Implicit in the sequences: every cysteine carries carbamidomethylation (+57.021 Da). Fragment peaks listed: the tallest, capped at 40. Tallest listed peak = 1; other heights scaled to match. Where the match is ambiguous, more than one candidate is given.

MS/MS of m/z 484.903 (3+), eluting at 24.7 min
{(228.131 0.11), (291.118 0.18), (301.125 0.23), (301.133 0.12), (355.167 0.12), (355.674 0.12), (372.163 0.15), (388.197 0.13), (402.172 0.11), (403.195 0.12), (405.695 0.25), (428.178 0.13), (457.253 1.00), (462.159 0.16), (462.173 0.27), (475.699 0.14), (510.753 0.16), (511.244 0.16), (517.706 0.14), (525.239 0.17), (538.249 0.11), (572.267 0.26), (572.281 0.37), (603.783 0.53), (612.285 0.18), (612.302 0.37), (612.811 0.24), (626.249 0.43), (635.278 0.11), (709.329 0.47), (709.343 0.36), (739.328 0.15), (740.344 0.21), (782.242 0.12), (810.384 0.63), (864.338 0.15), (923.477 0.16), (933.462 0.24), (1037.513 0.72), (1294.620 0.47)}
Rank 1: SAAWNLTHDGPQR 99%
Molecular formula: C62H93N21O20 | Theoretical neutral mass: 1451.6906 Da | Backbone bonds with an ion: 8 of 12 | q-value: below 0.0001 | Protein match: Multimodular transpeptidase-transglycosylase PbpX (pbpX, A0A0H3C6C5) | Organism: Caulobacter vibrioides | Neutral mass: 1451.687 Da | Stretches of unproven order: S1-A2, G10-R13
Peak identities:
m/z 457.253: y4
m/z 572.281: y5
m/z 709.343: y6
m/z 355.167: y6^2
m/z 810.384: y7
m/z 405.695: y7^2
m/z 923.477: y8
m/z 1037.513: y9
m/z 612.302: y10^2
m/z 1294.620: y11
m/z 510.753: y9-17^2
m/z 603.783: y10-17^2
m/z 301.133: int(WN)

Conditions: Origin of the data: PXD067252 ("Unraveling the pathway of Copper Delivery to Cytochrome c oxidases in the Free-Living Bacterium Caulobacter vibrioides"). Organism(s): Caulobacter vibrioides NA1000. Experimental condition: strain: NA1000; material: whole cells. The enzyme used for digestion was trypsin. Tandem mass spectra were obtained on timsTOF Pro.